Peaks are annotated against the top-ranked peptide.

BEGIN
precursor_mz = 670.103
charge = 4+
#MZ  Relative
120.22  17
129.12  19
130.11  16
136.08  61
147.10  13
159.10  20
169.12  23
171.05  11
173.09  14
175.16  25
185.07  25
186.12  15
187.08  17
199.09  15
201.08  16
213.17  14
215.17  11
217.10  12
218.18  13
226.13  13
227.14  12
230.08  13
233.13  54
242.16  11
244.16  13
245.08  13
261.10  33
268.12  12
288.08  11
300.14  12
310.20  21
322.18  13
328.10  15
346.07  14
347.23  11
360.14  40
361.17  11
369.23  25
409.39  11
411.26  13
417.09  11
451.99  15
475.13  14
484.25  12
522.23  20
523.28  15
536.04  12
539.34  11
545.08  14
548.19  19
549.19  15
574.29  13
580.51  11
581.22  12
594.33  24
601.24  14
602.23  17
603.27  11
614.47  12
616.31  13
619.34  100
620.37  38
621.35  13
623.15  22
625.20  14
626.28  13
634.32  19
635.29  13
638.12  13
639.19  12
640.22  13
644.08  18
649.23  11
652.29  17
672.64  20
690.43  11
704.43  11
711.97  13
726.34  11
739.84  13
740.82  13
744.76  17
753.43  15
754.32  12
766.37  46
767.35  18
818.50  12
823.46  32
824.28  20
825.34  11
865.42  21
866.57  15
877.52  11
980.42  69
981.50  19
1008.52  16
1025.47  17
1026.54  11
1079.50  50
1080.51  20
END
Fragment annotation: no assignments
What it could be: no reliable match

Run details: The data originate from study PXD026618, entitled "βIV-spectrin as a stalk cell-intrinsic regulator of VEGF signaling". Organism(s): Mus musculus. The sample: material: endothelial cells. Spectrometer: Orbitrap Fusion Lumos. MS2 resolution: low (0.5 m/z tolerance).